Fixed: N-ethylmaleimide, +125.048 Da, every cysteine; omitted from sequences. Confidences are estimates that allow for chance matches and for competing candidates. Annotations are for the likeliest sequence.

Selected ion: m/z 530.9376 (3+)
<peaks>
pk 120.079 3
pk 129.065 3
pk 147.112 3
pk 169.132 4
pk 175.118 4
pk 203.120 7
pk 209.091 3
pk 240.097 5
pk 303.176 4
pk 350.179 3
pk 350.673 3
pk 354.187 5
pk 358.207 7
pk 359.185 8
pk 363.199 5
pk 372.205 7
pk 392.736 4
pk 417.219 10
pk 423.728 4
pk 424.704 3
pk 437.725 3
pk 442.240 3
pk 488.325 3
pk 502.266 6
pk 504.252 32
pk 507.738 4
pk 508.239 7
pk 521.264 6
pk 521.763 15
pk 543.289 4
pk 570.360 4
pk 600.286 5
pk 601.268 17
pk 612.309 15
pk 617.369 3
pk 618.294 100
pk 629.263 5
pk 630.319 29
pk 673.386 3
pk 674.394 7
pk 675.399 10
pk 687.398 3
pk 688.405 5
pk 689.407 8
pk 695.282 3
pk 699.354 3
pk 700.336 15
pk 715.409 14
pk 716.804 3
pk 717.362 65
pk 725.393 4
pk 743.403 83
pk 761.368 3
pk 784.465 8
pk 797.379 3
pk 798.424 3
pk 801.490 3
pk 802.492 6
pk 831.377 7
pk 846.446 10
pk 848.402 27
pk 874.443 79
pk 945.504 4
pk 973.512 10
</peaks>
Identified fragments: 618.294 is y5; 743.403 is b7; 874.443 is b8; 717.362 is y6; 504.252 is y4; 630.319 is b6; 848.402 is y7; 601.268 is y5-17; 700.336 is y6-17; 612.309 is b6-18; 715.409 is a7; 846.446 is a8; 417.219 is y3; 973.512 is b9; 359.185 is y6^2; 372.205 is b7^2; 831.377 is y7-17; 363.199 is b7-18^2; 600.286 is y5-18; 175.118 is y1; 543.289 is b5; 303.176 is y2; 725.393 is b7-18; 350.673 is y6-17^2; 350.179 is y6-18^2; 437.725 is b8^2; 699.354 is y6-18; 424.704 is y7^2; 442.240 is b4
Assignment: GRDITSLMVNSNQR
Chance of being right: 0.99
Calculated mass: 1589.7944 Da | Precursor error: -2.1 ppm | Share of listed intensity explained: 77% | Cleavages seen: 10 of 13 | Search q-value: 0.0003 | Residues whose order the peaks leave open: G1-I4

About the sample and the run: Species listed for the study: Yarrowia lipolytica and Rhodotorula toruloides. Conditions of this sample: strain: IFO0880; material: cells; method: label-free data-dependent acquisition, Orbitrap Fusion Lumos. Digest: trypsin. Peptides were fragmented with HCD.